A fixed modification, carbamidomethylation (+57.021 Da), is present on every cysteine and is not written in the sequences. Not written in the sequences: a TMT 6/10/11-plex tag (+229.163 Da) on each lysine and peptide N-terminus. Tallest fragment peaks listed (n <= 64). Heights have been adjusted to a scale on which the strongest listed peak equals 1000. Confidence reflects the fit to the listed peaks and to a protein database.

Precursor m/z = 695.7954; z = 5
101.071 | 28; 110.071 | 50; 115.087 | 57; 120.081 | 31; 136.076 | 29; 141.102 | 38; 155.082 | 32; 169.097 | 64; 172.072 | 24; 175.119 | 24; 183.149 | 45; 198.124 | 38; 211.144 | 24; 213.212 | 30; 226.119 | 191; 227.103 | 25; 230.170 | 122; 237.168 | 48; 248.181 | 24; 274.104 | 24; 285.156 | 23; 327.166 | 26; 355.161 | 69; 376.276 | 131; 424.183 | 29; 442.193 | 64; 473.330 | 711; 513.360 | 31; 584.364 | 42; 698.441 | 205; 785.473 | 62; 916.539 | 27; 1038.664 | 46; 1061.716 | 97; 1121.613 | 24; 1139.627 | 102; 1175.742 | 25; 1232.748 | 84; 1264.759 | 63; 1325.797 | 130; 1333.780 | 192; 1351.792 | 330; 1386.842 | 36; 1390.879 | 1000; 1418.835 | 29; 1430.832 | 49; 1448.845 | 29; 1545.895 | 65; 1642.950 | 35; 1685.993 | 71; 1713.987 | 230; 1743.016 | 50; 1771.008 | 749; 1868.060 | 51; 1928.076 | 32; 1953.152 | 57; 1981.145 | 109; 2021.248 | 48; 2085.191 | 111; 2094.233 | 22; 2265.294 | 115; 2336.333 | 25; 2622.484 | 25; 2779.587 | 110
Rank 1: GLLAQGLRPESPPPAGPLLNGAPAGESPQPK, 99%
Mods: only the fixed ones | Formula: C150[13C]8H258N40[15N]2O45 | Precursor mass error: +0.2 ppm | Matched intensity: 68% | Bonds covered: 18 of 30 | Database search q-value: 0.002 | Species: Homo sapiens | Precursor neutral mass: 3473.941 Da
What each peak is: 376.276 -> y1, 473.330 -> y2, 237.168 -> y2++, 698.441 -> y4, 785.473 -> y5, 1139.627 -> y9, 513.360 -> b3, 1038.664 -> b8, 1264.759 -> b10, 1351.792 -> b11, 1448.845 -> b12, 1545.895 -> b13, 1642.950 -> b14, 1713.987 -> b15, 1771.008 -> b16, 1868.060 -> b17, 1981.145 -> b18, 2094.233 -> b19, 2265.294 -> b21, 2336.333 -> b22, 584.364 -> y3-NH3, 1121.613 -> y9-H2O, 1333.780 -> b11-H2O, 1430.832 -> b12-H2O, 1685.993 -> a15, 1743.016 -> a16, 1953.152 -> a18, 141.102 -> internal PA-CO, 155.082 -> internal GP, 169.097 -> internal PA, 172.072 -> internal NG, 183.149 -> internal PL-CO, 198.124 -> internal PQ-CO, 211.144 -> internal PL, 226.119 -> internal PQ, 227.103 -> internal PE, 274.104 -> internal GES, 285.156 -> internal LNG, 355.161 -> internal PAGE, 442.193 -> internal ESPQ, 101.071 -> imm(Q), 230.170 -> intact tag

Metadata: In terms of species, the sample is from Homo sapiens. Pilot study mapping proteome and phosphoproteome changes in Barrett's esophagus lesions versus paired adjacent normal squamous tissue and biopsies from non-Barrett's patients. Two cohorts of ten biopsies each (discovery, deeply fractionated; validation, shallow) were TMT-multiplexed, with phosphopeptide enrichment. Experimental condition: material: esophageal biopsy; multiplexed: Barrett's esophagus, paired adjacent normal and non-Barrett's control biopsies. The protein sample was treated with trypsin for digestion. These spectra were measured on Q Exactive HF-X. Fragments with a clear isotope pattern were recalculated as singly charged ions.